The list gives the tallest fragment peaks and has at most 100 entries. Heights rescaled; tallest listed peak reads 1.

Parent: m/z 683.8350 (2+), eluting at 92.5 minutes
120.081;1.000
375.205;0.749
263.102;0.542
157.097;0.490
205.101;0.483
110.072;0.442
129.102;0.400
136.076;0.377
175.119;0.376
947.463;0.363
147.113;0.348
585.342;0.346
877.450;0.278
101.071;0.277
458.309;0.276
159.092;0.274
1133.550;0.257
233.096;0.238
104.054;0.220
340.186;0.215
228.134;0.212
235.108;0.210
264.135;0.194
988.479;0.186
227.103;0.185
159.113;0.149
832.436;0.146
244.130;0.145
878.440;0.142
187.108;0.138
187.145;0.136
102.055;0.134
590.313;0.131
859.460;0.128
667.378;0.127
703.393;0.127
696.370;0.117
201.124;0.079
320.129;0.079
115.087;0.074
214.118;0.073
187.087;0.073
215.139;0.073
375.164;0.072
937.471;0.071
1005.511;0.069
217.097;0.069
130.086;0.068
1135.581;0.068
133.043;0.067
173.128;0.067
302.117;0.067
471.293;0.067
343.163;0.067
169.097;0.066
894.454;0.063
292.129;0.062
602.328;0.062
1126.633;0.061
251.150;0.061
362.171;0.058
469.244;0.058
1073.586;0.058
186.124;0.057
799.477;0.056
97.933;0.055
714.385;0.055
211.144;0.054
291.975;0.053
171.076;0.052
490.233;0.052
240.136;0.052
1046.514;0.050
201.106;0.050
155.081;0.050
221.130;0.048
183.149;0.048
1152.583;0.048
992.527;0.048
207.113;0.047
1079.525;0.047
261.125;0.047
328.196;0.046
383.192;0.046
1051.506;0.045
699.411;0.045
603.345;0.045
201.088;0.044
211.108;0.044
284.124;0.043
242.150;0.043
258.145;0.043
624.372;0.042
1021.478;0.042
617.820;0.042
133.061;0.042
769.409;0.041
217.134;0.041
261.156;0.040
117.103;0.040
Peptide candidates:
  FDVQYEPLPMK	probable, 90%
Elemental formula: C64H95N13O18S
Monoisotopic mass: 1365.6639 Da
Explained intensity: 41%
Bonds covered: 7 of 10
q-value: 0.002
Taxon: Nematostella vectensis
Measured neutral mass: 1365.655 Da
Peak labels: imm. Q 101.07, imm. E 102.06, imm. M 104.05, imm. F 120.08, y1-H2O 129.10, y1-NH3 130.09, imm. Y 136.08, y1 147.11, a2 235.11, y2-NH3 261.13, b2 263.10, int. EPL 340.19, int. DVQ 343.16, b3 362.17, y3 375.21, b4 490.23, y5 585.34, y6-H2O 696.37, y6 714.39, y7 877.45, y8-NH3 988.48, y8 1005.51

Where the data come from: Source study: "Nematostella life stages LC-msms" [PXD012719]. organism=Nematostella vectensis. The protease here was trypsin. For these measurements the instrument was Q Exactive and fragmentation was done by HCD.